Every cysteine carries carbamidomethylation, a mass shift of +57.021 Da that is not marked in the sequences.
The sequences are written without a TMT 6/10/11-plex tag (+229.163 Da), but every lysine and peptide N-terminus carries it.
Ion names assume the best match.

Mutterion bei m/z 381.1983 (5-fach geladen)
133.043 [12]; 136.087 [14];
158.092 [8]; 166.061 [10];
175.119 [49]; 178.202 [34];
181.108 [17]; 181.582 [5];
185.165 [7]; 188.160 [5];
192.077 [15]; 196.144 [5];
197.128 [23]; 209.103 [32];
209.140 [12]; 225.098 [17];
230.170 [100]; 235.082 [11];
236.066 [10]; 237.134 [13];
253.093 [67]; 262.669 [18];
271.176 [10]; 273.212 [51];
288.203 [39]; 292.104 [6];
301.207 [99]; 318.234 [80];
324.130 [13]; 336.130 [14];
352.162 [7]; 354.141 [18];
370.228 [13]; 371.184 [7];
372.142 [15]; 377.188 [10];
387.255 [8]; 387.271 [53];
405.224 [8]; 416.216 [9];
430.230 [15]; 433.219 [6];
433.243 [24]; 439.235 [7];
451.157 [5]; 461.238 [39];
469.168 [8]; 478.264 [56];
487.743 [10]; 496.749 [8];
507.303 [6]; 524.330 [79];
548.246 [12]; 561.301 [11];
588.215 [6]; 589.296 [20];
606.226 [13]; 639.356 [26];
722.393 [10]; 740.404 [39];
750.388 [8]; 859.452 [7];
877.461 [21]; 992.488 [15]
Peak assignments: 133.04 Imm-C(cam), 158.09 y1-NH3, 175.12 y1, 181.11 int. AH-CO, 209.10 int. AH, 209.14 int. HV-CO, 225.10 int. HD-CO, 230.17 whole tag, 237.13 int. HV, 253.09 int. HD, 262.67 y4++, 271.18 y2-NH3, 273.21 a1, 288.20 y2, 301.21 b1, 324.13 int. AHD, 336.13 int. DHT-H2O, 352.16 int. DHV, 354.14 int. DHT, 377.19 y9+++, 387.27 y3, 430.23 y7-H2O++, 433.24 a2, 439.24 y7++, 461.24 b2, 469.17 int. DHTD, 487.74 y8-H2O++, 496.75 y8++, 507.30 y4-NH3, 524.33 y4, 561.30 a3, 589.30 b3, 639.36 y5, 722.39 y6-H2O, 740.40 y6, 859.45 y7-H2O, 877.46 y7, 992.49 y8
Top candidate: ACQIAHDHTDHVIR
Conf.: very high
Alternative assignments: nothing close
Chemical formula: C77[13C]4H129N26[15N]O24S | Theoretical neutral mass: 1900.9529 Da | Precursor mass error: +1.2 ppm | Matched intensity: 72% | Precursor neutral mass: 1900.955 Da | Residues the ladder does not order: I4-A5

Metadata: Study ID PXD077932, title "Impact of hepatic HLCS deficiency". Sample: Mus musculus. Experimental condition: run type: fraction series; material: liver; genotype: Hlcs floxed; time: 24 h fasted; tmt mix: eGFP-injected control and iCre-injected Hlcs liver knockout; fraction: 23. The peptides come from proteins digested with trypsin. How were the spectra acquired? On Orbitrap Fusion Lumos, using HCD.